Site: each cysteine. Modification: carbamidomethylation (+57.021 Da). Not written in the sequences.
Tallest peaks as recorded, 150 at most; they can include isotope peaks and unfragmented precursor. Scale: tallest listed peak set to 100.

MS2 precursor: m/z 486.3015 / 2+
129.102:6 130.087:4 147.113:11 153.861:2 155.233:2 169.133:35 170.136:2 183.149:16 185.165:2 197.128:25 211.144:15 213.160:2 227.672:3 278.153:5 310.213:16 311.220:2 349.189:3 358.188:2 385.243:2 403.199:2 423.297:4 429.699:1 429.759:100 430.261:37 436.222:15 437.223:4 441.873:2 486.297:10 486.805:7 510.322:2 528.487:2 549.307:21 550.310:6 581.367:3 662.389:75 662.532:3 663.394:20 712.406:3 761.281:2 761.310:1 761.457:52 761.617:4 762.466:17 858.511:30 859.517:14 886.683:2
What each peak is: y1-H2O (129.102); y1-NH3 (130.087); y1 (147.113); internal PV-CO (169.133); internal PV-CO iso1 (170.136); a2 (183.149); internal VL-CO (185.165); internal PV (197.128); b2 (211.144); internal VL (213.160); y2 (278.153); b3 (310.213); y3 (349.189); internal LISA (385.243); internal ISAM (403.199); b4 (423.297); y8++ (429.759); y8++ iso1 (430.261); y4 (436.222); y4 iso1 (437.223); y5 (549.307); y5 iso1 (550.310); internal PVLISA (581.367); y6 (662.389); y6 iso1 (663.394); y7 (761.457); y7 iso1 (762.466); y8 (858.511); y8 iso1 (859.517)
Best candidate: LPVLISAMK (99%)
Mods: none
Formula: C45H82N10O11S
Backbone bonds with an ion: 8 of 8
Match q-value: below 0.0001
Protein match: Vinculin (VCL, P18206)
Protein positions: 202-210
Specificity: one end was not made by the enzyme
Stretches of unproven order: none

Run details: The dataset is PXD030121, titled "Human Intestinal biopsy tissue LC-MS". Source organism: Homo sapiens. Sample conditions: material: colon biopsy tissue; clinical group: severe ulcerative colitis; treatment: none (no infliximab history). Cleavage enzyme: trypsin. Measured on Orbitrap Exploris 480 (HCD).